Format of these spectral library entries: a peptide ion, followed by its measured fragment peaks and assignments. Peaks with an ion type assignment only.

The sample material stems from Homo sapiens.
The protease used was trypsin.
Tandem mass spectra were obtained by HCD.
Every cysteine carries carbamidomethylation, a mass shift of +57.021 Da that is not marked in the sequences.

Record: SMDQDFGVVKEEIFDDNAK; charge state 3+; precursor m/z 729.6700
* 120.081;18% <imm F>
* 129.102;38% <y1-H2O>
* 147.113;10% <y1>
* 191.085;100% <a2>
* 218.150;8% <y2>
* 219.080;31% <b2>
* 228.170;5% <VK internal>
* 230.076;5% <DN internal>
* 244.093;9% <DQ internal>
* 315.162;5% <y3-NH3>
* 320.124;10% <DFG internal>
* 332.194;18% <y3>
* 334.108;9% <b3>
* 359.120;21% <DQD internal>
* 447.219;20% <y4>
* 562.251;20% <y5>
* 604.796;18% <y10²⁺>
* 654.329;8% <y11²⁺>
* 709.314;42% <y6>
* 732.377;23% <y13²⁺>
* 805.906;35% <y14²⁺>
* 822.398;24% <y7>
* 863.419;21% <y15²⁺>
* 863.920;37% <y15²⁺ iso1>
* 918.938;18% <y16-NH3²⁺>
* 927.454;11% <y16²⁺>
* 951.444;20% <y8>
* 976.458;8% <y17-NH3²⁺>
* 984.969;80% <y17²⁺>
* 1062.468;7% <y9-H2O>
* 1080.485;41% <y9>
* 1208.582;21% <y10>
* 1307.645;10% <y11>
Certainty: 0.99

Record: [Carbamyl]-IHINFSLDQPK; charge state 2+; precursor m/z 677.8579
* 101.072;9% <imm Q>
* 110.072;51% <imm H>
* 120.081;37% <imm F>
* 129.102;27% <a1>
* 147.113;50% <y1>
* 201.124;15% <SL internal>
* 207.113;8% <FS-CO internal>
* 223.156;20% <HI-CO internal>
* 226.154;8% <y2-H2O>
* 229.119;16% <LD internal>
* 235.108;26% <FS internal>
* 244.165;63% <y2>
* 251.150;58% <HI internal>
* 294.156;100% <b2>
* 354.213;7% <y3-H2O>
* 355.199;21% <y3-NH3>
* 372.224;7% <y3>
* 407.241;20% <b3>
* 521.284;16% <b4>
* 599.814;91% <y10²⁺>
* 668.352;49% <b5>
* 669.346;42% <parent-NH3²⁺>
* 687.370;16% <y6>
* 834.431;18% <y7>
* 948.479;71% <y8>
* 1061.563;70% <y9>
* 1111.558;15% <b9>
Certainty: 0.99

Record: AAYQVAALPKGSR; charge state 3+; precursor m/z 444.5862
* 101.071;5% <imm Q>
* 115.087;28% <a2>
* 136.076;100% <imm Y>
* 143.082;16% <b2>
* 171.113;5% <VA internal>
* 175.119;7% <y1>
* 200.140;10% <QV-CO internal>
* 226.156;3% <PK internal>
* 228.135;5% <QV internal>
* 242.150;11% <VAA internal>
* 272.664;14% <y5²⁺>
* 292.129;27% <YQ internal>
* 319.173;5% <y3>
* 329.207;6% <y6²⁺>
* 364.724;5% <y7²⁺>
* 400.243;21% <y8²⁺>
* 447.270;4% <y4>
* 449.777;30% <y9²⁺>
* 504.802;16% <y10-H2O²⁺>
* 505.295;32% <y10-NH3²⁺>
* 513.807;9% <y10²⁺>
* 544.321;57% <y5>
* 595.339;7% <y11²⁺>
* 657.406;11% <y6>
* 728.443;18% <y7>
* 799.479;34% <y8>
* 898.549;19% <y9>
Certainty: 0.99

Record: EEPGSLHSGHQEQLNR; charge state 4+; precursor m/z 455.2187
* 102.055;20% <a1>
* 110.072;68% <imm H>
* 175.119;23% <y1>
* 231.097;38% <a2>
* 241.082;36% <b2-H2O>
* 259.092;6% <b2>
* 385.201;14% <y6-H2O²⁺>
* 390.696;32% <y14⁴⁺>
* 390.947;22% <y14⁴⁺ iso1>
* 402.245;15% <y3>
* 488.241;18% <y13³⁺>
* 520.592;100% <y14³⁺>
* 530.304;21% <y4>
* 534.762;20% <y9²⁺>
* 579.286;13% <PGSLHS internal>
* 594.285;13% <y10-H2O²⁺>
* 603.291;18% <y10²⁺>
* 659.346;23% <y5>
* 731.858;30% <y13²⁺>
* 787.404;16% <y6>
Certainty: 0.99